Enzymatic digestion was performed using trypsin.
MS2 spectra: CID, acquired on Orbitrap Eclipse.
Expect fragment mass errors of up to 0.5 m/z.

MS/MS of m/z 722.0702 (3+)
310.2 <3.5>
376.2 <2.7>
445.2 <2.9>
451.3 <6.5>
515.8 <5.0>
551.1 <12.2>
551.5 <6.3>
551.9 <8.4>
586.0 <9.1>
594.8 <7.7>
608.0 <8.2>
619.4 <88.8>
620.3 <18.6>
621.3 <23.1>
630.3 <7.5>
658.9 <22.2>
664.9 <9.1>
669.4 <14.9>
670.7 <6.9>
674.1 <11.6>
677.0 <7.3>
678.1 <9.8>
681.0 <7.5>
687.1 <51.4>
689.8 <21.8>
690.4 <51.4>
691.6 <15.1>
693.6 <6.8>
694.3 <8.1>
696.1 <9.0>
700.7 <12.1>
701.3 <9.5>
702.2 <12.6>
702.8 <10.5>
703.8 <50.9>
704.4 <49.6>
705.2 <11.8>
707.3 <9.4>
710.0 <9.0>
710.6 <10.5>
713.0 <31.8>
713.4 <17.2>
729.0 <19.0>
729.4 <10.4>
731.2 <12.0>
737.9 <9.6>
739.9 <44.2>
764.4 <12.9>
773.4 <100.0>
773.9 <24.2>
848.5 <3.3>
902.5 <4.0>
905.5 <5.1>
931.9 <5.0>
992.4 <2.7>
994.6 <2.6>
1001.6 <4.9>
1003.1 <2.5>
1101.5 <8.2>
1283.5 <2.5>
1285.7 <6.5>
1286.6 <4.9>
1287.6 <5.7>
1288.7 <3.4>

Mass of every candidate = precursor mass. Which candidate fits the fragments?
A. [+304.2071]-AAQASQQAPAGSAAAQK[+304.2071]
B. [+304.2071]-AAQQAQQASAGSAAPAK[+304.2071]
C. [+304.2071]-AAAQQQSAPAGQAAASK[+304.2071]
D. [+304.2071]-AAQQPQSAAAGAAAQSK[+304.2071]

B
Number of matched b and y ions: 3 for A, 12 for B, 5 for C and 6 for D.

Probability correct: 99%
Interpreted peaks:
| m/z | ion |
|---|---|
| 310.2 | y(3)²⁺ |
| 376.2 | b(1) |
| 451.3 | y(1) |
| 551.1 | b(8)²⁺ |
| 586.0 | b(9)-H2O²⁺ |
| 594.8 | b(9)²⁺ |
| 619.4 | y(3) |
| 620.3 | y(3) iso1 |
| 621.3 | b(10)-H2O²⁺ |
| 630.3 | b(10)²⁺ |
| 658.9 | b(11)²⁺ |
| 687.1 | y(12)-H2O²⁺ |
| 690.4 | y(4) |
| 691.6 | y(4) iso1 |
| 696.1 | y(12)²⁺ |
| 702.8 | b(12)²⁺ |
| 729.0 | b(13)-H2O²⁺ |
| 737.9 | b(13)²⁺ |
| 764.4 | b(14)-H2O²⁺ |
| 773.4 | b(14)²⁺ |
| 848.5 | y(6) |
| 902.5 | b(6) |
| 905.5 | y(7) |
| 1101.5 | b(8) |